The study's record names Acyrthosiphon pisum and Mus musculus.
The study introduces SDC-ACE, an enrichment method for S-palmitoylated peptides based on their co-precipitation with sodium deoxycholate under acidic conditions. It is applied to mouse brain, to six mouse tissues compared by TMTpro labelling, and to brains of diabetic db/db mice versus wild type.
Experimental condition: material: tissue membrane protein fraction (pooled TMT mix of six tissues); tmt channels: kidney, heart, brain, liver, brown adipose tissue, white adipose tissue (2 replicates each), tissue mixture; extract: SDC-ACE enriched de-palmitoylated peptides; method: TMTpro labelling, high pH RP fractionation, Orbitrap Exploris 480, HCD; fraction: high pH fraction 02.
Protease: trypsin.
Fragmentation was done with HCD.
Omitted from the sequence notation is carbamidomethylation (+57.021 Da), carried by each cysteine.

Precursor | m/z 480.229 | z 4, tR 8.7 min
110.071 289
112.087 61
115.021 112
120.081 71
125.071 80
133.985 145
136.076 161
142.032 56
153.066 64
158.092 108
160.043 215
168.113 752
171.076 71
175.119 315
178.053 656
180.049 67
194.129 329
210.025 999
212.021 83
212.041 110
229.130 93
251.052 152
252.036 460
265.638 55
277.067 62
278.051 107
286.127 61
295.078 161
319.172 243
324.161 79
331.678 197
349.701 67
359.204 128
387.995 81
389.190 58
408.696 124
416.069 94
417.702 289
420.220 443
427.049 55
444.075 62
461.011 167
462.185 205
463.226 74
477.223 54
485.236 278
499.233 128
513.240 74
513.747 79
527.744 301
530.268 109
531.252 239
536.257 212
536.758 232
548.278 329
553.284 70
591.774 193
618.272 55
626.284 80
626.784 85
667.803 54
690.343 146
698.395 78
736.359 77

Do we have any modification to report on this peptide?
No, none to report.

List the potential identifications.
TTRHGHSGYGQSTQTGSR
Est. probability: 0.99

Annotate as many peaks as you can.
| m/z | ion |
|---|---|
| 175.12 | y1 |
| 319.17 | y3 |
| 420.22 | y4 |
| 548.28 | y5 |
| 736.36 | y7 |
| 359.20 | b3 |
| 553.28 | b5 |
| 690.34 | b6 |
| 389.19 | b7^2 |
| 417.70 | b8^2 |
| 499.23 | b9^2 |
| 527.74 | b10^2 |
| 591.77 | b11^2 |
| 158.09 | y1-NH3 |
| 530.27 | y5-H2O |
| 531.25 | y5-NH3 |
| 265.64 | y5-H2O^2 |
| 536.26 | b5-NH3 |
| 408.70 | b8-H2O^2 |
| 626.28 | b12-H2O^2 |
| 110.07 | H immonium |
| 112.09 | R-NH3 immonium |
| 136.08 | Y immonium |
| 626.78 | b12-H2O^2 13C |